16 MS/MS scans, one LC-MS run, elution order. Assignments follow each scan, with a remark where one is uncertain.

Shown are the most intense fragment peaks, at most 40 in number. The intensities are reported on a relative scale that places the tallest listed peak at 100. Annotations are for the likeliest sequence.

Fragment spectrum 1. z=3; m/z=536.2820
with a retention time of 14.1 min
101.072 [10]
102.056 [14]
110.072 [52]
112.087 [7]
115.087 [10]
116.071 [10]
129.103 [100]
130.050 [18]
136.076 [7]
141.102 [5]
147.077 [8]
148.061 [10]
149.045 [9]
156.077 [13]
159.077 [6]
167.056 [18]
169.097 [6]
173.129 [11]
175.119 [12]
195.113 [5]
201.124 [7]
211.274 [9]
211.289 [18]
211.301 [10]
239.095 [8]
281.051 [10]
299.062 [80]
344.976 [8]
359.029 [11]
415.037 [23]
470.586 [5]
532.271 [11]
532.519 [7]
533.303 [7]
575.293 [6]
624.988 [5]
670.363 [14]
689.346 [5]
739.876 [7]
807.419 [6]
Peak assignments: 102.056 is Imm-E | 110.072 is Imm-H | 112.087 is Imm-R-NH3 | 156.077 is y1 | 575.293 is y11^2 | 670.363 is y6 | 689.346 is y13^2 | 739.876 is y14^2 | 807.419 is y7
Peptide candidates:
1. KTVEAEAAHGTVTRH, probability 0.90
PTMs: none
Intensity explained: 21%
Cleavages seen: 6 of 14
Stretches of unproven order: V3-E4, A5-A8, G10-R14

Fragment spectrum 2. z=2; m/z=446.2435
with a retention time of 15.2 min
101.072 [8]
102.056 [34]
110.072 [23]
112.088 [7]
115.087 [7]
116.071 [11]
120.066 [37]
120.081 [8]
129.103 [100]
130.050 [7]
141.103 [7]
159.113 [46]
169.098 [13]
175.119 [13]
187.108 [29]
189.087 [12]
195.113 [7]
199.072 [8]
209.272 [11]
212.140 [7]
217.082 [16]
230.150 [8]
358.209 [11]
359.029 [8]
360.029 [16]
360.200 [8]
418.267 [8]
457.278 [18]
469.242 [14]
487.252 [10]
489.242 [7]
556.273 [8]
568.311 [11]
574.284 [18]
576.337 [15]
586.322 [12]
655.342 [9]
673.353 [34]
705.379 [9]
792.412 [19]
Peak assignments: 102.056 is y1-H2O | 120.066 is y1 | 159.113 is a2 | 169.098 is b2-H2O | 187.108 is b2 | 358.209 is int(GTKA) | 418.267 is y4 | 576.337 is y6 | 655.342 is b7-H2O | 673.353 is b7 | 705.379 is y7 | 792.412 is y8
Peptide candidates:
1. VSEGTKAVT, probability 0.99
PTMs: none
Intensity explained: 40%
Cleavages seen: 6 of 8
Stretches of unproven order: G4-T5, K6-A7

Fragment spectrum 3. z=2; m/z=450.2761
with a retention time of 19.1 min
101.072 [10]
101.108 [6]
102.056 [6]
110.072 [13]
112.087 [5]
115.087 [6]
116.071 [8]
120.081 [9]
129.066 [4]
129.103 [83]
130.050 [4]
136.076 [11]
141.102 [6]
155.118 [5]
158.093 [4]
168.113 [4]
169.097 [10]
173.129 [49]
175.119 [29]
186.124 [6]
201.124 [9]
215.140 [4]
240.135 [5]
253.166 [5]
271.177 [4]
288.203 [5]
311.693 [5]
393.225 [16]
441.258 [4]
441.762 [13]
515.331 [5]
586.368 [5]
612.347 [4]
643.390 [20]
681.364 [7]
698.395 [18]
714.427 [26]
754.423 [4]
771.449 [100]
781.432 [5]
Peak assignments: 101.072 is int(GA-CO) | 101.108 is a1 | 112.087 is Imm-R-NH3 | 129.066 is int(GA) | 158.093 is y1-NH3 | 168.113 is b2-H2O | 169.097 is b2-NH3 | 175.119 is y1 | 186.124 is b2 | 240.135 is b3-NH3 | 271.177 is y2-NH3 | 288.203 is y2 | 441.762 is p-NH3^2 | 515.331 is y4 | 586.368 is y5 | 612.347 is b7 | 643.390 is y6 | 714.427 is y7 | 754.423 is y8-NH3 | 771.449 is y8
Peptide candidates:
1. KGAGANILR, probability 0.99
PTMs: none
Intensity explained: 50%
Cleavages seen: 7 of 8
Stretches of unproven order: N6-I7

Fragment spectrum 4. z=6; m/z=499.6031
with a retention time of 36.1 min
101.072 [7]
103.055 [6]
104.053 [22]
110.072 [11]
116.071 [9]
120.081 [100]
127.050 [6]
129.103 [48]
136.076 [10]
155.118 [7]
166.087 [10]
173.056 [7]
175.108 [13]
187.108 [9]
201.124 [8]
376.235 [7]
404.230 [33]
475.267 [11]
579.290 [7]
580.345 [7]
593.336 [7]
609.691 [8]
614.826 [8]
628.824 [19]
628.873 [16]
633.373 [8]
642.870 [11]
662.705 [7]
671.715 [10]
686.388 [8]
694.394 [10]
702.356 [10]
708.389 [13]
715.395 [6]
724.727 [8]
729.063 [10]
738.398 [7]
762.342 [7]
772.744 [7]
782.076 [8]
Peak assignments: 101.072 is Imm-Q | 104.053 is Imm-M | 110.072 is Imm-H | 120.081 is Imm-F | 173.056 is int(GD) | 175.108 is y2 | 201.124 is int(SI) | 376.235 is a4 | 404.230 is b4 | 475.267 is b5 | 579.290 is b12^2 | 628.824 is b13^2 | 702.356 is b14^2 | 738.398 is y14-NH3^2 | 762.342 is b8
Peptide candidates:
1. KAGFAGDDAPRAVFPSIVGRPRHQGVMVG, probability 0.90
PTMs: none
Intensity explained: 51%
Cleavages seen: 7 of 28
Stretches of unproven order: K1-F4, G6-D8, A9-A12, P15-M27, V28-G29

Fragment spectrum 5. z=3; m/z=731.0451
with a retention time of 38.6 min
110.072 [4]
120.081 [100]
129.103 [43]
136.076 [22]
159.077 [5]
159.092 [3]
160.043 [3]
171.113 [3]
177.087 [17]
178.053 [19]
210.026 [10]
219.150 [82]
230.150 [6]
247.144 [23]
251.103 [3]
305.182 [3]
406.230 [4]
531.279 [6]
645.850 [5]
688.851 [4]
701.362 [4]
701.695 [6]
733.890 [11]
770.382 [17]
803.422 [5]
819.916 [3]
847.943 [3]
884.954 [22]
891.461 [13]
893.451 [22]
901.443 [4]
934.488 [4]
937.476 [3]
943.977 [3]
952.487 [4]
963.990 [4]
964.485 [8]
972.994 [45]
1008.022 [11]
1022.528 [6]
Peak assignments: 120.081 is Imm-F | 136.076 is Imm-Y | 159.077 is y2-H2O | 177.087 is y2 | 219.150 is a2 | 230.150 is int(TK) | 247.144 is b2 | 251.103 is int(YS) | 305.182 is y3 | 406.230 is y4 | 733.890 is y13^2 | 847.943 is y15^2 | 891.461 is y16^2 | 893.451 is b15^2 | 943.977 is b16^2 | 963.990 is y17-H2O^2 | 964.485 is y17-NH3^2 | 972.994 is y17^2 | 1008.022 is b17^2 | 1022.528 is y18^2
Peptide candidates:
1. FVYSLDYARTRLANDTKSA, probability 0.90
PTMs: none
Intensity explained: 70%
Cleavages seen: 8 of 18
Stretches of unproven order: L5-D6, Y7-D15, S18-A19

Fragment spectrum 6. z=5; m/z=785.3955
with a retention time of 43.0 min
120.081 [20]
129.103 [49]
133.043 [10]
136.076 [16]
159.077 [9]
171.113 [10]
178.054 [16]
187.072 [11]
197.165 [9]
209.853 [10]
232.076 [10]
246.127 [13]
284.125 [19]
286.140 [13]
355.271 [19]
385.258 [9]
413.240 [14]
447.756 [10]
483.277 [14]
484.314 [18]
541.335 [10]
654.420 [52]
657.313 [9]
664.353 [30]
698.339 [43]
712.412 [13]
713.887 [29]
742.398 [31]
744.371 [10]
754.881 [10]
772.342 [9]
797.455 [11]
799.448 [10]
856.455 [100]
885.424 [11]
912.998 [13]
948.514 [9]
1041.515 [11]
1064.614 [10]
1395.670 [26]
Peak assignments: 129.103 is y1-H2O | 133.043 is Imm-C(cam) | 159.077 is int(TG) | 171.113 is int(AV) | 187.072 is int(GE) | 232.076 is int(AC[+57.0215]) | 284.125 is int(PAD) | 286.140 is int(GLD) | 355.271 is b3 | 413.240 is int(LDLA) | 484.314 is b4 | 657.313 is y5 | 664.353 is b13^2 | 698.339 is y13^2 | 713.887 is b14^2 | 742.398 is b15^2 | 754.881 is y14^2 | 772.342 is y6 | 856.455 is b17^2 | 885.424 is y7 | 912.998 is b18^2 | 948.514 is b19^2 | 1041.515 is y9 | 1395.670 is y13
Peptide candidates:
1. KLLEESQRSGGAAVGLDLATGEAC[+57.0215]LPADAGVLDNHC[+57.0215]VK selected as M+1, probability 0.90
PTMs: carbamidomethylation on C24 and carbamidomethylation on C36
Intensity explained: 69%
Cleavages seen: 14 of 37
Stretches of unproven order: K1-L3, E5-A13, L16-D17, T20-C24, P26-A29, G30-V31, N34-K38

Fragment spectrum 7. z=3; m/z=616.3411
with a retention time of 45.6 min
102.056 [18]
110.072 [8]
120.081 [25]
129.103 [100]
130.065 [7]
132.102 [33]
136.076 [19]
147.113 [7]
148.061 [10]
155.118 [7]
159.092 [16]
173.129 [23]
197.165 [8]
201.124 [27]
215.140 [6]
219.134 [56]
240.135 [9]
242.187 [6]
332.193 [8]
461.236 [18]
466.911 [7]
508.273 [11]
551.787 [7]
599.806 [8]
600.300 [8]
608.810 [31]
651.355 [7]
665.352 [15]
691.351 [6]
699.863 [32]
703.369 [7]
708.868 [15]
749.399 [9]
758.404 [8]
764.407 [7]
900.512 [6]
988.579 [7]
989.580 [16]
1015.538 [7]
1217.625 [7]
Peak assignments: 132.102 is y1 | 201.124 is y2-H2O | 219.134 is y2 | 508.273 is b9^2 | 551.787 is b10^2 | 599.806 is b11-H2O^2 | 600.300 is b11-NH3^2 | 608.810 is b11^2 | 665.352 is b12^2 | 699.863 is b13-H2O^2 | 708.868 is b13^2 | 749.399 is b14-H2O^2 | 758.404 is b14^2 | 900.512 is b8 | 1015.538 is b9
Peptide candidates:
1. KSVRGC[+57.0215]IVDSNLSVLSL, probability 0.99
PTMs: carbamidomethylation on C6
Intensity explained: 43%
Cleavages seen: 9 of 16
Stretches of unproven order: K1-V8

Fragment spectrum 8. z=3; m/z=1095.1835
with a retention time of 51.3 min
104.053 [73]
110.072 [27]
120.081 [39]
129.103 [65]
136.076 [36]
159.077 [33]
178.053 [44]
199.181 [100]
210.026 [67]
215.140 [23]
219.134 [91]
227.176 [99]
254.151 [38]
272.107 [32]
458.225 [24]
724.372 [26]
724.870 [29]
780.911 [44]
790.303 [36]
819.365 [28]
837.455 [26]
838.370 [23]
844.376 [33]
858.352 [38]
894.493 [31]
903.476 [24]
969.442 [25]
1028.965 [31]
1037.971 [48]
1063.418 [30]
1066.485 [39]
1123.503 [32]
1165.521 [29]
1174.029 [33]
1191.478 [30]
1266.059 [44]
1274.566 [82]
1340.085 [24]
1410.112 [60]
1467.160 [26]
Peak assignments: 104.053 is Imm-M | 110.072 is Imm-H | 120.081 is Imm-F | 159.077 is int(GT) | 199.181 is int(LL-CO) | 215.140 is int(LT) | 219.134 is y2 | 227.176 is int(LL) | 458.225 is b4 | 790.303 is b7 | 1028.965 is b18-H2O^2 | 1037.971 is b18^2 | 1063.418 is b9 | 1066.485 is b19^2 | 1123.503 is b21^2 | 1165.521 is b22-NH3^2 | 1174.029 is b22^2 | 1191.478 is b10 | 1266.059 is b25-NH3^2 | 1274.566 is b25^2 | 1340.085 is b26^2 | 1410.112 is b28-H2O^2 | 1467.160 is b29-NH3^2
Peptide candidates:
1. KEAEGC[+57.0215]DC[+57.0215]LQGFQLTHSLGGGTGSGMGTLLIS selected as M+2, probability 0.90
PTMs: carbamidomethylation on C6 and carbamidomethylation on C8
Intensity explained: 63%
Cleavages seen: 11 of 31
Stretches of unproven order: K1-E4, G5-D7, C8-L9, G11-L18, G23-G25, G27-L30, I31-S32

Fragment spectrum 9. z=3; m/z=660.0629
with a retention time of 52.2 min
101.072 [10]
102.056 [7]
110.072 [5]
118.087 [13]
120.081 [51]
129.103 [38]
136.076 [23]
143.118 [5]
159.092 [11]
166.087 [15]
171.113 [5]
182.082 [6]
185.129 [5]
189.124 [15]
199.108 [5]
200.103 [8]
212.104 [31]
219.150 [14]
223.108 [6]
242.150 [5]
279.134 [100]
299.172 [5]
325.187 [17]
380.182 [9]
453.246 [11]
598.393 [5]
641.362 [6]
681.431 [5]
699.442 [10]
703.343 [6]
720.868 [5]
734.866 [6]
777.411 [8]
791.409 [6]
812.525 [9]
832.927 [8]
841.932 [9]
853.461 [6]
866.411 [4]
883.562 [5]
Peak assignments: 101.072 is Imm-Q | 118.087 is y1 | 171.113 is y2-H2O | 189.124 is y2 | 299.172 is y3-H2O | 598.393 is b6 | 641.362 is y6 | 681.431 is b7-H2O | 699.442 is b7 | 812.525 is b8 | 883.562 is b9
Peptide candidates:
1. KLLSGVTIAQGGVLPNIQAV, probability 0.90
PTMs: none
Intensity explained: 17%
Cleavages seen: 7 of 19
Stretches of unproven order: K1-V6, Q10-L14, P15-Q18

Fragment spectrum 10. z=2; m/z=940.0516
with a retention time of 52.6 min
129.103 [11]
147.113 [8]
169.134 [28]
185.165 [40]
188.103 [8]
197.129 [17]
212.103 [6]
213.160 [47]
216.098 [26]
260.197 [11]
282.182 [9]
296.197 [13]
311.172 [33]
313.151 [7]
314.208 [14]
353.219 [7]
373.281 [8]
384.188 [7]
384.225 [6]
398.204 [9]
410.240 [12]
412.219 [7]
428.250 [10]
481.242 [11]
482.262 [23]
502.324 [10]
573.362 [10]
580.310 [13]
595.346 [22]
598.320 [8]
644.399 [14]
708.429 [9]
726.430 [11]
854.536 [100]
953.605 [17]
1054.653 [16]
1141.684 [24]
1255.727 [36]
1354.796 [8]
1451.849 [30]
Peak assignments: 129.103 is y1-H2O | 147.113 is y1 | 169.134 is int(PV-CO) | 185.165 is a2 | 188.103 is int(TN-CO) | 197.129 is int(PV) | 212.103 is int(NP) | 213.160 is b2 | 216.098 is int(TN) | 260.197 is y2 | 282.182 is int(PIA) | 296.197 is b3-H2O | 311.172 is int(NPV) | 313.151 is int(TNP) | 314.208 is b3 | 353.219 is int(PIAA) | 373.281 is y3 | 398.204 is int(PVNS) | 410.240 is b4-H2O | 412.219 is int(VTNP) | 428.250 is b4 | 482.262 is int(PIAAE) | 502.324 is y4 | 573.362 is y5 | 595.346 is int(PIAAEI) | 598.320 is int(PVNSTV) | 644.399 is y6 | 726.430 is y14^2 | 854.536 is y8 | 953.605 is y9 | 1054.653 is y10 | 1141.684 is y11 | 1255.727 is y12 | 1354.796 is y13 | 1451.849 is y14
Peptide candidates:
1. IVTNPVNSTVPIAAEILK, probability 0.99
PTMs: none
Intensity explained: 93%
Cleavages seen: 15 of 17
Stretches of unproven order: I1-V2, P11-I12

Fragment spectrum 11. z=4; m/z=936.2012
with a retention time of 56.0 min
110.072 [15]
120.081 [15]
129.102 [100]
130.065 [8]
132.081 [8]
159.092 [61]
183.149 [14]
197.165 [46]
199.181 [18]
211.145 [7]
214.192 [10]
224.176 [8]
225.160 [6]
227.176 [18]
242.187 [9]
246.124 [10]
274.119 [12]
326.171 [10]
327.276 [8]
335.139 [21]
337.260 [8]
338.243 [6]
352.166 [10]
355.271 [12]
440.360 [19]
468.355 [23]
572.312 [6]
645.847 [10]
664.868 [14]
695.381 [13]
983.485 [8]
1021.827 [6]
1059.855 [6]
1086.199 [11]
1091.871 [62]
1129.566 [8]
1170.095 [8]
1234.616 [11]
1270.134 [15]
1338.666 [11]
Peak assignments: 110.072 is Imm-H | 120.081 is Imm-F | 129.102 is b2^2 | 159.092 is Imm-W | 352.166 is y2 | 572.312 is b11^2 | 645.847 is b12^2 | 695.381 is b13^2
Peptide candidates:
1. KKVGYNPDAVAFVPISGWHGDNMIEESNNMSWF selected as M+2, probability 0.50
2. something else, probability 0.50

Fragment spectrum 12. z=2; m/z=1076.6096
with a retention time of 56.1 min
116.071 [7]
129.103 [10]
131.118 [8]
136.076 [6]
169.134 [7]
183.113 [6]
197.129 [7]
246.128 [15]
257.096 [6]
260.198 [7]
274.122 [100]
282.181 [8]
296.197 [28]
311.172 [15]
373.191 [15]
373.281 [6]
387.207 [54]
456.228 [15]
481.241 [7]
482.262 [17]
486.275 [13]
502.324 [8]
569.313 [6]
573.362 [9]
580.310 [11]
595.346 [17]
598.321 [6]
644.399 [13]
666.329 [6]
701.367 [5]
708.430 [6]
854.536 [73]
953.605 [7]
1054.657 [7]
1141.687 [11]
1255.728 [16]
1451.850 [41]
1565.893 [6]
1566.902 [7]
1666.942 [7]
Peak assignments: 129.103 is y1-H2O | 169.134 is int(PV-CO) | 197.129 is int(PV) | 246.128 is a2 | 260.198 is y2 | 274.122 is b2 | 282.181 is int(PIA) | 311.172 is int(NPV) | 373.191 is int(C[+57.0215]IV) | 373.281 is y3 | 387.207 is b3 | 482.262 is int(PIAAE) | 486.275 is b4 | 502.324 is y4 | 569.313 is b5-H2O | 573.362 is y5 | 595.346 is int(PIAAEI) | 598.321 is int(PVNSTV) | 644.399 is y6 | 701.367 is b6 | 854.536 is y8 | 953.605 is y9 | 1054.657 is y10 | 1141.687 is y11 | 1255.728 is y12 | 1451.850 is y14 | 1565.893 is y15 | 1566.902 is y15 M+1 | 1666.942 is y16
Peptide candidates:
1. IC[+57.0215]IVTNPVNSTVPIAAEILK, probability 0.99
PTMs: carbamidomethylation on C2
Intensity explained: 83%
Cleavages seen: 15 of 19
Stretches of unproven order: I1-C2, P7-V8, P13-I14, L19-K20

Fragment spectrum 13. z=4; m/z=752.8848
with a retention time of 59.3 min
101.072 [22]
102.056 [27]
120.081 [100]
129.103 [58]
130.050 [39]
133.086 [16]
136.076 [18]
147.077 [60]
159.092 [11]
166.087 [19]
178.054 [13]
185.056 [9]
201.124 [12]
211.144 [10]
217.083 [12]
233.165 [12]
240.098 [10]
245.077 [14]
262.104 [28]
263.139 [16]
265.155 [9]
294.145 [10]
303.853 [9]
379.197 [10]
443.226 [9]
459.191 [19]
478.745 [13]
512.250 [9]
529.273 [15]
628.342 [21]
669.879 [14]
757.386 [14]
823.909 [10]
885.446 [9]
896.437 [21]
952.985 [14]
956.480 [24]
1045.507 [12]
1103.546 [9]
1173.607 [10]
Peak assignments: 101.072 is Imm-Q | 102.056 is Imm-E | 120.081 is Imm-F | 130.050 is y1-NH3 | 147.077 is y1 | 201.124 is int(LS) | 217.083 is int(SE) | 245.077 is y2-NH3 | 262.104 is y2 | 379.197 is b7^2 | 443.226 is b8^2 | 478.745 is b9^2 | 512.250 is b5-NH3 | 529.273 is b5 | 628.342 is b6 | 757.386 is b7 | 885.446 is b8 | 896.437 is y17^2 | 952.985 is y18^2 | 956.480 is b9 | 1045.507 is y10 | 1103.546 is b10 | 1173.607 is y11
Peptide candidates:
1. KNATNVEQAFLSMASEIKARMGPVTADQ selected as M+1, probability 0.90
PTMs: none
Intensity explained: 66%
Cleavages seen: 11 of 27
Stretches of unproven order: K1-N5, S12-I17, A19-A26

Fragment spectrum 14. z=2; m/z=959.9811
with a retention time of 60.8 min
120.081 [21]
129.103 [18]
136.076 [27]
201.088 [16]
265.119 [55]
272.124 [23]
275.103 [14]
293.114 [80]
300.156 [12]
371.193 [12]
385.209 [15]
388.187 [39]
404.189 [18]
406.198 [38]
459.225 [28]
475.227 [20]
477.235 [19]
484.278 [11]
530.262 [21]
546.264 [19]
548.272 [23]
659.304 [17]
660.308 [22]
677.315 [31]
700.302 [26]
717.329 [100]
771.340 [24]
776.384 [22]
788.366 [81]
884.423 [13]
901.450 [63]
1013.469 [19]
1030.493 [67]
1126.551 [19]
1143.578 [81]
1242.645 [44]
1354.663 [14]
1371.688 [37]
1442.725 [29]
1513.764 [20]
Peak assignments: 136.076 is Imm-Y | 201.088 is int(AE) | 265.119 is a2 | 272.124 is int(AAE) | 275.103 is b2-H2O | 293.114 is b2 | 300.156 is int(AEV) | 371.193 is int(AAEV) | 385.209 is int(LAAE) | 388.187 is b3-H2O | 404.189 is y3 | 406.198 is b3 | 459.225 is b4-H2O | 475.227 is y4 | 477.235 is b4 | 530.262 is b5-H2O | 546.264 is y5 | 548.272 is b5 | 659.304 is b6-H2O | 660.308 is y6 | 677.315 is b6 | 700.302 is y7-NH3 | 717.329 is y7 | 771.340 is y8-NH3 | 776.384 is b7 | 788.366 is y8 | 884.423 is y9-NH3 | 901.450 is y9 | 1013.469 is y10-NH3 | 1030.493 is y10 | 1126.551 is y11-NH3 | 1143.578 is y11 | 1242.645 is y12 | 1354.663 is y13-NH3 | 1371.688 is y13 | 1442.725 is y14 | 1513.764 is y15
Peptide candidates:
1. EYLAAEVLELAGNAARDN, probability 0.99
PTMs: none
Intensity explained: 96%
Cleavages seen: 14 of 17
Stretches of unproven order: E1-Y2, R16-N18

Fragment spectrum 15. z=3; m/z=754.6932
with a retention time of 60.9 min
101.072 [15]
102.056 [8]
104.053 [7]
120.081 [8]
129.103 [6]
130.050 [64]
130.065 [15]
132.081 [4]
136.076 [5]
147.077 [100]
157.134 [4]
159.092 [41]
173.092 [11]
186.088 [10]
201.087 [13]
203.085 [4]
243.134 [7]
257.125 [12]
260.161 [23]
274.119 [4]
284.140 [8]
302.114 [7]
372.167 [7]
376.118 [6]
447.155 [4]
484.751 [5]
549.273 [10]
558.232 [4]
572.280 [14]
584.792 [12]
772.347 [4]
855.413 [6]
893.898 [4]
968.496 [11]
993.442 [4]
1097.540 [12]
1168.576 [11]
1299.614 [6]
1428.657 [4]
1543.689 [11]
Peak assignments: 102.056 is Imm-E | 968.496 is y11 | 1097.540 is y12
Peptide candidates:
1. KDGSSAKAEDSSETAAAAPAEAPV selected as M+2, probability 0.40
2. something else, probability 0.60

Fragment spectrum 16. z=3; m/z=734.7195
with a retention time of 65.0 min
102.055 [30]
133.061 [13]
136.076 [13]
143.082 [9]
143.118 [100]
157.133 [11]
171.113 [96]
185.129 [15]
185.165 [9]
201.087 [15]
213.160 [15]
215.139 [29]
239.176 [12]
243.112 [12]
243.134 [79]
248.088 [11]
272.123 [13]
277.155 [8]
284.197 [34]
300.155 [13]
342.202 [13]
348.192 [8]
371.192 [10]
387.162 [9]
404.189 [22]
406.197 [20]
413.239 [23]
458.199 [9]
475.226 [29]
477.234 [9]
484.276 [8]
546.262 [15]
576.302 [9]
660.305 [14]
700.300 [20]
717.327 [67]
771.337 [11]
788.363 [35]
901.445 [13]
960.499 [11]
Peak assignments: 102.055 is Imm-E | 133.061 is y1 | 136.076 is Imm-Y | 143.082 is int(AA) | 143.118 is a2 | 157.133 is int(LA-CO) | 171.113 is b2 | 185.129 is int(LA) | 185.165 is int(VL-CO) | 201.087 is int(AE) | 213.160 is int(VL) | 215.139 is int(LE-CO) | 243.134 is int(LE) | 248.088 is y2 | 272.123 is int(AAE) | 277.155 is int(YL) | 284.197 is b3 | 300.155 is int(AEV) | 342.202 is int(VLE) | 348.192 is int(YLA) | 371.192 is int(AAEV) | 387.162 is y3-NH3 | 404.189 is y3 | 406.197 is int(LEY) | 413.239 is b4 | 458.199 is y4-NH3 | 475.226 is y4 | 477.234 is int(EYLA) | 546.262 is y5 | 576.302 is b5 | 660.305 is y6 | 700.300 is y7-NH3 | 717.327 is y7 | 771.337 is y8-NH3 | 788.363 is y8 | 901.445 is y9 | 960.499 is b9
Peptide candidates:
1. AVLEYLAAEVLELAGNAARDN, probability 0.99
PTMs: none
Intensity explained: 96%
Cleavages seen: 14 of 20
Stretches of unproven order: A1-V2, L6-E9, V10-E12

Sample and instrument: Sample organism: Macrostomum lignano. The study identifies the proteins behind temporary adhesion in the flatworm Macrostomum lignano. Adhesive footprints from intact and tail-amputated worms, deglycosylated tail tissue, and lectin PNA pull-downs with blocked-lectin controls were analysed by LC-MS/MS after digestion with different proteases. The sample: strain: DV1; material: tail tissue; extract: deglycosylated. Cleavage enzyme: Lys-N. Acquired on Q Exactive with HCD.